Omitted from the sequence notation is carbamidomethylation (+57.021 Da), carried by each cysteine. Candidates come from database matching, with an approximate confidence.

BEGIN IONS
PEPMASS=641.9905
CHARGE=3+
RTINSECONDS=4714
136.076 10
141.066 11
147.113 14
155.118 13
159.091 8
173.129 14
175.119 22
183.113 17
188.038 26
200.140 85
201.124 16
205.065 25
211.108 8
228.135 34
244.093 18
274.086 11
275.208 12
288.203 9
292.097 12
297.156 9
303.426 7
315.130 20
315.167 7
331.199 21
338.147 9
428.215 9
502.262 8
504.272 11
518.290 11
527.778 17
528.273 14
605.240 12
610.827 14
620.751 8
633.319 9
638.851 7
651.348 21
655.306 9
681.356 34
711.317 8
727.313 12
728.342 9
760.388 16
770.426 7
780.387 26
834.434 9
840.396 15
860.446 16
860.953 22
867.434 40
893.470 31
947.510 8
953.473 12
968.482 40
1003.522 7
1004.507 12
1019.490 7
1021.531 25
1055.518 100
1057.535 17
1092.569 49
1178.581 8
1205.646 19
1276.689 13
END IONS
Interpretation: GM[Oxidation]SIDQALAQLEFNDKK
Confidence: almost certain, 99%
Elemental formula: C82H134N22O29S
Calculated mass: 1922.9408 Da
Precursor error: +4.6 ppm
Explained intensity: 35%
From protein: Large ribosomal subunit protein uL22m (MRPL22, Q9NWU5)
Taxon: Homo sapiens
Measured neutral mass: 1922.950 Da
Order taken from the database: G1-M2, D5-Q6, N14-D15
Peak annotations:
mz,ion
147.113,y1
275.208,y2
504.272,y4
651.348,y5
780.387,y6
893.470,y7
1021.531,y8
1092.569,y9
1205.646,y10
1276.689,y11
638.851,y11 2+
760.388,y13 2+
860.446,y15 2+
205.065,b2
292.097,b3
1003.522,y8-H2O
1004.507,y8-NH3
502.262,y8-H2O 2+
141.066,b2-CH4SO
274.086,b3-H2O
655.306,b7-CH4SO
315.130,internal DQA
428.215,internal IDQA
860.953,y15 2+ isotope

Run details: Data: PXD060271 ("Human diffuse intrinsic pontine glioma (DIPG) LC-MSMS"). Source organism: Homo sapiens. Proteins were proteolysed with trypsin. Which instrument and fragmentation? Q Exactive HF and HCD.